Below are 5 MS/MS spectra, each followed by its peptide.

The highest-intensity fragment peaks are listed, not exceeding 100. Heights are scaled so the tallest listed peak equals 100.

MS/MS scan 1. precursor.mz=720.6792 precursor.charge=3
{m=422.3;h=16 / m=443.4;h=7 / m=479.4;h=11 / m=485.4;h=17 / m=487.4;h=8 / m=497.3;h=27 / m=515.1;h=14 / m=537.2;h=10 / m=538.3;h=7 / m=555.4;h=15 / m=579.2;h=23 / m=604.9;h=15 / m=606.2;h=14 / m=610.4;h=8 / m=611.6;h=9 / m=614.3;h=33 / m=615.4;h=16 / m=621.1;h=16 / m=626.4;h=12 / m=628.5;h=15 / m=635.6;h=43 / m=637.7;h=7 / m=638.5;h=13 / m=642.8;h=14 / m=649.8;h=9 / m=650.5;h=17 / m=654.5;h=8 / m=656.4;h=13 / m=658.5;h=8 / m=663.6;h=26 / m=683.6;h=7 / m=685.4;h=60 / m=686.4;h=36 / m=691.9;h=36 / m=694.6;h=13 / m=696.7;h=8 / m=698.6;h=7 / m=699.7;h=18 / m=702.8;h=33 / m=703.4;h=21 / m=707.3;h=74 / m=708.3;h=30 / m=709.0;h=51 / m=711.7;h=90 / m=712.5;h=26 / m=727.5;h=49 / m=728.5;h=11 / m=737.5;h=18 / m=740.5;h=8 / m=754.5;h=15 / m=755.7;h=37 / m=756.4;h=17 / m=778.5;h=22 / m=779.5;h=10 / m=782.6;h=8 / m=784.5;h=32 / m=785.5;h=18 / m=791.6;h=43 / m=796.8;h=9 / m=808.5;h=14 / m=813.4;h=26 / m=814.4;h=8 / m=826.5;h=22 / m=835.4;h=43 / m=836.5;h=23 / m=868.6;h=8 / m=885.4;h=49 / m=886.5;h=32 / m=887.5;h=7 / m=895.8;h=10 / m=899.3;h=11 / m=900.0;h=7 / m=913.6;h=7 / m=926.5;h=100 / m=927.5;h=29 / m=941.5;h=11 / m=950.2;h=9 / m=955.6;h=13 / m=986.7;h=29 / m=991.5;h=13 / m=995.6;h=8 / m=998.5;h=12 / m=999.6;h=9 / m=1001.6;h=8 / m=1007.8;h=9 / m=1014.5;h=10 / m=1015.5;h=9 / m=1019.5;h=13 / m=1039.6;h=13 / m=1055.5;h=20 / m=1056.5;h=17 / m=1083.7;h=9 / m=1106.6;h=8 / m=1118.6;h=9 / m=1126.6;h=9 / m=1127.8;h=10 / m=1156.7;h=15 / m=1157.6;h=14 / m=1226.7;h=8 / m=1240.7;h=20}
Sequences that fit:
1) VAYSFWNTLSGVGAGADTTDK - very likely, 90%
Theoretical neutral mass: 2159.0171 Da
Precursor neutral mass: 2159.016 Da
Residues whose order the peaks leave open: V1-A2, Y3-W6, N7-S10, D17-T19
Labelled peaks: 487.4 (y(11)-18(2+)), 579.2 (y(5)), 650.5 (y(6)), 663.6 (b(12)(2+)), 691.9 (b(13)(2+)), 707.3 (y(7)), 708.3 (y(7) isotope), 727.5 (b(14)(2+)), 754.5 (b(6)), 755.7 (b(15)(2+)), 778.5 (y(8)), 779.5 (y(8) isotope), 791.6 (b(16)(2+)), 835.4 (y(9)), 836.5 (y(9) isotope), 950.2 (b(19)(2+)), 991.5 (y(11)), 995.6 (y(19)(2+)), 1007.8 (b(20)(2+)), 1226.7 (b(11))

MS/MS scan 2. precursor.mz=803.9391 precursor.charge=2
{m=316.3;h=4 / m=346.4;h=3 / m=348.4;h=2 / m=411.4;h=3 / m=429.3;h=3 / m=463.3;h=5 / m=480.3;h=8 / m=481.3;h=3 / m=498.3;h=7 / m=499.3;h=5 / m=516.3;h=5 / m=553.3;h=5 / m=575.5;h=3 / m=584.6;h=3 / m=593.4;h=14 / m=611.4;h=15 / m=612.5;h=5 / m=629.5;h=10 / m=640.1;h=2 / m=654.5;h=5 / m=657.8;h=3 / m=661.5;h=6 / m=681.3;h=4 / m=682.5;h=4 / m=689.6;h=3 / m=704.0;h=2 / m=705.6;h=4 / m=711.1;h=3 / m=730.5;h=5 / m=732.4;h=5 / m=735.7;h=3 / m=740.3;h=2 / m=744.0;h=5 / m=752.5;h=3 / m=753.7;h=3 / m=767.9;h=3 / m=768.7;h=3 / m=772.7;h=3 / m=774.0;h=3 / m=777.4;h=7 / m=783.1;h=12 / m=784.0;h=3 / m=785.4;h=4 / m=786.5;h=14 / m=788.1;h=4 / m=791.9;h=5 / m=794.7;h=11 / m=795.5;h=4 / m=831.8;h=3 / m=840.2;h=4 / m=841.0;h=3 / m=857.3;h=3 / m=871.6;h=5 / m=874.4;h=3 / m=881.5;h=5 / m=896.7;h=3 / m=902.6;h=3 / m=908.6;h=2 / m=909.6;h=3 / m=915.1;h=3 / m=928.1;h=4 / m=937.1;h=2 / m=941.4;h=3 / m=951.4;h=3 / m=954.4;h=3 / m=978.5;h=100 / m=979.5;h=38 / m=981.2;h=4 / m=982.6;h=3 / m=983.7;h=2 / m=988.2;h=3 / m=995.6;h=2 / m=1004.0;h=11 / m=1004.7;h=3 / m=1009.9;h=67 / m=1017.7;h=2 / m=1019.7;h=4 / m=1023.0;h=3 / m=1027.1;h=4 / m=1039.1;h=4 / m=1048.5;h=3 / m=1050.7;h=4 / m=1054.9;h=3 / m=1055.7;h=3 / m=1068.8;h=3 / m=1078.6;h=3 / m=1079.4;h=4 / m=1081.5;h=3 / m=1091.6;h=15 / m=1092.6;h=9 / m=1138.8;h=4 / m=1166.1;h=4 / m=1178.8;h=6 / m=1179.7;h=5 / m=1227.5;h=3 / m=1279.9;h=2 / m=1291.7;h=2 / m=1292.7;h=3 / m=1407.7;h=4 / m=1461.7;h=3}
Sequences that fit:
1) SIDLSLPSIQGSYVK - near certain, 99%
Theoretical neutral mass: 1605.8614 Da
Precursor neutral mass: 1605.864 Da
Residues whose order the peaks leave open: S1-D3, S8-I9, G11-K15
Labelled peaks: 316.3 (b(3)), 429.3 (b(4)), 498.3 (b(5)-18), 516.3 (b(5)), 553.3 (y(5)), 611.4 (b(6)-18), 612.5 (b(6)-18 isotope), 629.5 (b(6)), 681.3 (y(6)), 881.5 (y(8)), 978.5 (y(9)), 979.5 (y(9) isotope), 1091.6 (y(10)), 1092.6 (y(10) isotope), 1178.8 (y(11)), 1179.7 (y(11) isotope), 1291.7 (y(12))

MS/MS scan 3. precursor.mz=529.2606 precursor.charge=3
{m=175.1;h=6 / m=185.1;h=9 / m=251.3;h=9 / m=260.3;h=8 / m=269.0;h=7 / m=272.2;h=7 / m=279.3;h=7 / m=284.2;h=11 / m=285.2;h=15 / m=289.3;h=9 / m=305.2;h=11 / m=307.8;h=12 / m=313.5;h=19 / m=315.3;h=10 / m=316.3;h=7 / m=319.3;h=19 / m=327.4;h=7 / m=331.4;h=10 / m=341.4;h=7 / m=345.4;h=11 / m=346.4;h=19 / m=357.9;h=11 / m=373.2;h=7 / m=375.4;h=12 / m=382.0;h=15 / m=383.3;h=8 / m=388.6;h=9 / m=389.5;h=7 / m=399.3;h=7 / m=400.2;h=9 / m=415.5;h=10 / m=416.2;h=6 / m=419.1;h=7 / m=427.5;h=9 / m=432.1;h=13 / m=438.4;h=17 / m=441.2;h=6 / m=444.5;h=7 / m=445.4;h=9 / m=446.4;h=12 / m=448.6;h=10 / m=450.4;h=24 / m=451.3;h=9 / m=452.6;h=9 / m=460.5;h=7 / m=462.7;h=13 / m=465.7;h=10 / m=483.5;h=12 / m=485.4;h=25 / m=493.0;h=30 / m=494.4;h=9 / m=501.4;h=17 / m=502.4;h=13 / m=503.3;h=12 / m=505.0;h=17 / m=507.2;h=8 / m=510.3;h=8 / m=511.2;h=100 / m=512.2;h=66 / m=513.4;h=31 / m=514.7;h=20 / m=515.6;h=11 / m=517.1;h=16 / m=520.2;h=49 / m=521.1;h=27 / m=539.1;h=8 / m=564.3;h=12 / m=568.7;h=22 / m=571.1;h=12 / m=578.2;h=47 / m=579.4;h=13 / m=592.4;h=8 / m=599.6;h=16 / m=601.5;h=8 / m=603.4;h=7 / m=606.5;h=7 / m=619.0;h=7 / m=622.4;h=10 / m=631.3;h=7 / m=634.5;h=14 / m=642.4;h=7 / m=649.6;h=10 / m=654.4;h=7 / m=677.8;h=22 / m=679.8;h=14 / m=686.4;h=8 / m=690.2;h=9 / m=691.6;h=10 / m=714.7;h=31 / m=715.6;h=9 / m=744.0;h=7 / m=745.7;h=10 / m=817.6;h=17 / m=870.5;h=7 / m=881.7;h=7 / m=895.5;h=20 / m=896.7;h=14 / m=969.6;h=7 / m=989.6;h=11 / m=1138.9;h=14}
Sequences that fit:
1) DYDAVLFAIGAMSGR - near certain, 99%
Theoretical neutral mass: 1584.7606 Da
Precursor neutral mass: 1584.760 Da
Residues whose order the peaks leave open: D1-Y2, D3-V5, L6-F7, G10-A11, S13-G14
Labelled peaks: 175.1 (y(1)), 279.3 (b(2)), 319.3 (y(3)), 346.4 (y(7)(2+)), 382.0 (y(8)(2+)), 448.6 (b(8)(2+)), 450.4 (y(4)), 451.3 (y(4) isotope), 505.0 (b(9)(2+)), 564.3 (b(5)), 578.2 (y(6)), 634.5 (b(12)(2+)), 654.4 (y(13)(2+)), 691.6 (y(7)), 895.5 (b(8)), 896.7 (b(8) isotope)

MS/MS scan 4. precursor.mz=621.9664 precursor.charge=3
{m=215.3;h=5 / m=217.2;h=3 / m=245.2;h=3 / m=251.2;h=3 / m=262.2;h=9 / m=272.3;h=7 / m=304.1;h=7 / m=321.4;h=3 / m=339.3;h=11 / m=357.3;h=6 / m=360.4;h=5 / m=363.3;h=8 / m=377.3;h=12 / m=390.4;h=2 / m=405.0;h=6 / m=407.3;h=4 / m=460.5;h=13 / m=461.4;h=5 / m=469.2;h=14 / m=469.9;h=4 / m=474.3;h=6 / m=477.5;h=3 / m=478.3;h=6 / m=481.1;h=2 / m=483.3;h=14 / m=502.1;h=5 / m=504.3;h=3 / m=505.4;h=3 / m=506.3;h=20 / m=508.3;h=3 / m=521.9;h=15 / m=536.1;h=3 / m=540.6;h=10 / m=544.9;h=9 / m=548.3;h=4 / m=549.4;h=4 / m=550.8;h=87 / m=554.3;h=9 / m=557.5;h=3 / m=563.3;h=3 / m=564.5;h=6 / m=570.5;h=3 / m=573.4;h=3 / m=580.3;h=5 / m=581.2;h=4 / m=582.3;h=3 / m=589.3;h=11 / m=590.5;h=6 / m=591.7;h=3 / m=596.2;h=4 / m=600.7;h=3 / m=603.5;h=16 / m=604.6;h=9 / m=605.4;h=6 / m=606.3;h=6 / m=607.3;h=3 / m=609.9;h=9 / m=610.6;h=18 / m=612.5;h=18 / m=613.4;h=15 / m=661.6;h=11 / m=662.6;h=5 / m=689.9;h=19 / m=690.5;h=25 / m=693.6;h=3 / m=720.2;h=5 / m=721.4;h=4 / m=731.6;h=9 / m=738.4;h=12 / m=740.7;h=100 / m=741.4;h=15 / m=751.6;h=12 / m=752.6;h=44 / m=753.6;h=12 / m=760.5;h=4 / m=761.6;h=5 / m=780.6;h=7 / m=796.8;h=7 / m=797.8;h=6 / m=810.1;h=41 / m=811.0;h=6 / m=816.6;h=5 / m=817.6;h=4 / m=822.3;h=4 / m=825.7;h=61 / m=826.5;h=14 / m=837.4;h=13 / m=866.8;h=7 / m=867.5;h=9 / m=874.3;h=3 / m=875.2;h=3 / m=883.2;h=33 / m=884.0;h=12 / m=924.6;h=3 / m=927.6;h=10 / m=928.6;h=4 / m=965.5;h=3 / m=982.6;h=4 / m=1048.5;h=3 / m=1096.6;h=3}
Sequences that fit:
1) VDGITGLRDESDKDGMR - near certain, 99%
Theoretical neutral mass: 1862.8792 Da
Precursor neutral mass: 1862.877 Da
Residues whose order the peaks leave open: G3-I4, L7-D9, E10-D12, G15-R17
Labelled peaks: 363.3 (y(3)), 460.5 (y(12)(3+) or y(8)-18(2+)), 469.2 (y(8)(2+)), 478.3 (y(4)), 550.8 (y(15)(3+)), 589.3 (y(5)-17 or y(16)(3+)), 606.3 (y(5)), 661.6 (y(11)(2+)), 689.9 (y(12)(2+)), 731.6 (y(13)-18(2+)), 740.7 (y(13)(2+)), 751.6 (b(14)(2+)), 825.7 (y(15)(2+)), 883.2 (y(16)(2+)), 927.6 (b(9)), 928.6 (b(9) isotope)

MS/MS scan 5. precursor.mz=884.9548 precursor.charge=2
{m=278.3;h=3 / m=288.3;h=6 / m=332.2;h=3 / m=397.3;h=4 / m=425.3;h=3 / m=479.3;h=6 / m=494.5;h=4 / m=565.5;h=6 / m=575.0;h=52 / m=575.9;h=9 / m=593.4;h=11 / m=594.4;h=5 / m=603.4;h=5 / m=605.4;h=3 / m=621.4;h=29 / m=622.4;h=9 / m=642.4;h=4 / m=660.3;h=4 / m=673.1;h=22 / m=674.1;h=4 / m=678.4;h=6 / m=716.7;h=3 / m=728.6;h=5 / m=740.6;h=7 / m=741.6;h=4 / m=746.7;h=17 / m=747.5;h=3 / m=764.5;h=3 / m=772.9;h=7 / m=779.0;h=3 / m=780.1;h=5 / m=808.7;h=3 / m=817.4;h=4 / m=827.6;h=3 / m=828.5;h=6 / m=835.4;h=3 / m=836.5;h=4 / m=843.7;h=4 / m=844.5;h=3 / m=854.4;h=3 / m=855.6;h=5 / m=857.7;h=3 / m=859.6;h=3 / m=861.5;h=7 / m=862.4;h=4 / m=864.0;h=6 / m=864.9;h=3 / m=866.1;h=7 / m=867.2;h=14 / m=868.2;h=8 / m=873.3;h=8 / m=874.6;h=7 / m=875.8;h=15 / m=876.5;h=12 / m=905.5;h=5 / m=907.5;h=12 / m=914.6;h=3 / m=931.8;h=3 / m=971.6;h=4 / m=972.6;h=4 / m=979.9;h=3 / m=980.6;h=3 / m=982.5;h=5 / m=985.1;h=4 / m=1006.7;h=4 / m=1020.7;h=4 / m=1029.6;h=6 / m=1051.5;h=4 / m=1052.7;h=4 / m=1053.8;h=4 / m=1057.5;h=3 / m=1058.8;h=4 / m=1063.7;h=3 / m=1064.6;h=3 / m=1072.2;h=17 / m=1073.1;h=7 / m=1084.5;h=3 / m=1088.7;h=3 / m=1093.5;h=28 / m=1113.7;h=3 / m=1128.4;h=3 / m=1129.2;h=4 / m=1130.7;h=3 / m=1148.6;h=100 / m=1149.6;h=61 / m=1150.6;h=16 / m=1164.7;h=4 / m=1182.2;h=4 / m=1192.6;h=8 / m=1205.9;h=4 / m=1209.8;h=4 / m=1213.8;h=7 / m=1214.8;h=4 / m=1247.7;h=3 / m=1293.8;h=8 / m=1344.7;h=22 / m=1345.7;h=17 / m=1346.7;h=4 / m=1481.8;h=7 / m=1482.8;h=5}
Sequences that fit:
1) GGYFPVPPVDSLHDLR - near certain, 99%
Theoretical neutral mass: 1767.8944 Da
Precursor neutral mass: 1767.895 Da
Residues whose order the peaks leave open: G1-Y3, P8-V9, S11-D14, L15-R16
Labelled peaks: 278.3 (b(3)), 288.3 (y(2)), 397.3 (a(4)), 425.3 (b(4)), 575.0 (y(10)(2+)), 593.4 (a(6)), 603.4 (b(6)-18), 621.4 (b(6)), 622.4 (b(6) isotope), 673.1 (y(12)(2+)), 740.6 (y(6)), 741.6 (y(6) isotope), 746.7 (y(13)(2+)), 855.6 (y(7)), 875.8 (precursor-18(2+)), 914.6 (b(9)), 1029.6 (b(10)), 1051.5 (y(9)), 1130.7 (y(10)-18), 1148.6 (y(10)), 1149.6 (y(10) isotope), 1247.7 (y(11)), 1344.7 (y(12)), 1345.7 (y(12) isotope), 1481.8 (b(14)), 1482.8 (b(14) isotope)

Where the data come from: Organisms in this study: Bathymodiolus thermophilus and Bathymodiolus azoricus. Experimental condition: material: gill tissue. The proteins had been digested by trypsin. Expect fragment mass errors of up to 0.5 m/z.